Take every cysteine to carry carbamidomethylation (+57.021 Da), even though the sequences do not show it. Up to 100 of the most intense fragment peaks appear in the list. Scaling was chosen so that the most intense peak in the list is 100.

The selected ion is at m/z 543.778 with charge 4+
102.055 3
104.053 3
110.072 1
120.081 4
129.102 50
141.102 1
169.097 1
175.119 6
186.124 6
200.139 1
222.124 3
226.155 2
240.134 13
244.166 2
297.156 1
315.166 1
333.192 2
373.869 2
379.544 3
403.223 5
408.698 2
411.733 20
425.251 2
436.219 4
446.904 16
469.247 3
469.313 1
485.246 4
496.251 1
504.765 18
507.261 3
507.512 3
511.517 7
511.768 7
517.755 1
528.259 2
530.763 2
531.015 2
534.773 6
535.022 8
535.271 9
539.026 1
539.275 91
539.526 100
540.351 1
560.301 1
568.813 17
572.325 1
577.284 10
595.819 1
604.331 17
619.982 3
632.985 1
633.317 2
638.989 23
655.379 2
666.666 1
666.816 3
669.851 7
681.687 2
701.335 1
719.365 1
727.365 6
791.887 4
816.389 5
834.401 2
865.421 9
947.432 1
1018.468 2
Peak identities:
m/z 175.119: y1+
m/z 411.733: y6++
m/z 469.247: y7++
m/z 504.765: y8++
m/z 568.813: y9++
m/z 379.544: y9+++
m/z 604.331: y10++
m/z 403.223: y10+++
m/z 669.851: y11++
m/z 446.904: y11+++
m/z 727.365: y12++
m/z 485.246: y12+++
m/z 791.887: y13++
m/z 528.259: y13+++
m/z 865.421: y14++
m/z 577.284: y14+++
m/z 619.982: y15+++
m/z 638.989: y16+++
m/z 681.687: y17+++
m/z 511.517: y17++++
m/z 315.166: b3+
m/z 834.401: b7+
m/z 666.666: b17+++
m/z 496.251: y8-NH3++
m/z 560.301: y9-NH3++
m/z 595.819: y10-NH3++
m/z 240.134: b2-H2O+
m/z 297.156: b3-H2O+
m/z 425.251: b4-H2O+
m/z 572.325: b5-H2O+
m/z 816.389: b7-H2O+
m/z 408.698: b7-H2O++
m/z 947.432: b8-H2O+
m/z 1018.468: b9-H2O+
m/z 666.816: b12-H2O++
m/z 102.055: a1+
m/z 539.275: p-H2O++++
m/z 539.526: p-NH3++++
m/z 186.124: internal-KG
m/z 200.139: internal-AK
m/z 333.192: internal-GKF
m/z 104.053: imm M
m/z 120.081: imm F
m/z 511.768: y17++++ iso1
First choice: EKGKFEDMAKADKARYER 0.99
Modifications: none
Intensity explained: 80%
Backbone bonds with an ion: 13 of 17
From protein: High mobility group protein B1 (HMGB1, P09429)
Protein's organism: Homo sapiens

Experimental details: Sample from Homo sapiens. Proteins were proteolysed with trypsin. Fragmented using HCD.